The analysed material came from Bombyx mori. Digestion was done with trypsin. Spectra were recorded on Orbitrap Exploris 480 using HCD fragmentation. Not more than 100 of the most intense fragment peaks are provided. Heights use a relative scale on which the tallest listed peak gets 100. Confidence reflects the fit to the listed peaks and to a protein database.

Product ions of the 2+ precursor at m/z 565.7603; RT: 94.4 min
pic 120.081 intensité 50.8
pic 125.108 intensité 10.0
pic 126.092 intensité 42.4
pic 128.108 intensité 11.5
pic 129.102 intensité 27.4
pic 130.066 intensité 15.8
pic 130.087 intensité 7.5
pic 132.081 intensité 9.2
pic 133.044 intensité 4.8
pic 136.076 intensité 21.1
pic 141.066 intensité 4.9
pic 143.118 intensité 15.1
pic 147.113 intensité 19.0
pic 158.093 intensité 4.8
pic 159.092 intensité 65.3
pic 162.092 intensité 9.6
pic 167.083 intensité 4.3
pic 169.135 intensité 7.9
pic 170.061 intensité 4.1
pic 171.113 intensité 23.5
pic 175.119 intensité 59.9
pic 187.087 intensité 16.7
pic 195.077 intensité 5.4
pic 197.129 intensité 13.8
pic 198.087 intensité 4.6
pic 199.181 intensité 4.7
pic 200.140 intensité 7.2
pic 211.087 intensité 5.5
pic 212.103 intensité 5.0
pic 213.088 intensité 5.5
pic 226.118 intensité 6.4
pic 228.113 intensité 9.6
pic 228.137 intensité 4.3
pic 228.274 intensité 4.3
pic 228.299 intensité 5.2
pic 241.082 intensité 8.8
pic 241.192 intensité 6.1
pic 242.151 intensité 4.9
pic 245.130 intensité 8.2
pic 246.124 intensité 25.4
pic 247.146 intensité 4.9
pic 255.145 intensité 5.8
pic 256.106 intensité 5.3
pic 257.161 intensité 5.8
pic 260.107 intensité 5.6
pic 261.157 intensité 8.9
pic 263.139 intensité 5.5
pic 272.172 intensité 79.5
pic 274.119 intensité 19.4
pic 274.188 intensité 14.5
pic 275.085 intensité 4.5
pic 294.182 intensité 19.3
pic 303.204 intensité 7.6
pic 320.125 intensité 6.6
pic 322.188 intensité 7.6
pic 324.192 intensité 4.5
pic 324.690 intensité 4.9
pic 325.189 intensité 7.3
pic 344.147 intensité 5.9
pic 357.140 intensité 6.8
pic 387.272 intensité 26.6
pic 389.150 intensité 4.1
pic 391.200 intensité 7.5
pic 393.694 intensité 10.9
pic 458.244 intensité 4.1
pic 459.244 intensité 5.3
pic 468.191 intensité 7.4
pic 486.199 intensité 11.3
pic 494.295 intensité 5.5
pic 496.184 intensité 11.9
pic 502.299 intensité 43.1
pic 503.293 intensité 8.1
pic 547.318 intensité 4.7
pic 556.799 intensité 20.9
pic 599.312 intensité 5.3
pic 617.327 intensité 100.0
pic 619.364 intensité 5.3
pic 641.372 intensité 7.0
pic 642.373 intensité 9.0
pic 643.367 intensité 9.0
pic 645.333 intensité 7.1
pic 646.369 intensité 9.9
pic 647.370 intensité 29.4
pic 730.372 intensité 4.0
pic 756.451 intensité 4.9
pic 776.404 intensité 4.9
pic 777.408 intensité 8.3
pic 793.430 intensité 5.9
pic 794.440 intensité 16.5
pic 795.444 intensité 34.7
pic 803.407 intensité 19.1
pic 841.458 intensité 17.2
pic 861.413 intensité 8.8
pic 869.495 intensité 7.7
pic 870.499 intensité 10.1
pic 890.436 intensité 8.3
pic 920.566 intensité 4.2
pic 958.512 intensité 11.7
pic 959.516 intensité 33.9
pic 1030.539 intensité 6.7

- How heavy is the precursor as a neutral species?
  That works out to 1129.506 Da: (m/z − 1.00728) × 2.

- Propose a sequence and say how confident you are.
  [-17.0265]-QESWDDLVR
Confidence: 99%

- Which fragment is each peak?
  158.09 y1-NH3 | 159.09 immonium W | 175.12 y1 | 213.09 a2 | 241.08 b2 | 257.16 y2-NH3 | 274.19 y2 | 344.15 internal DDL | 387.27 y3 | 389.15 internal SWD | 393.69 y6-NH3^2 | 496.18 b4-H2O | 502.30 y4 | 599.31 y5-H2O | 617.33 y5 | 803.41 y6 | 890.44 y7

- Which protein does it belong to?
  Clathrin heavy chain (100233163, B7XFU6), residues 1153 to 1161.

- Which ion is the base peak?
  mz=617.327; ion=y5; description=the last 5 residues (DDLVR), charge 1+

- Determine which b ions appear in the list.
  b2.

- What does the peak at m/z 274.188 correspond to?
  Peak at m/z 274.188, assigned y2: the last 2 residues (VR), charge 1+.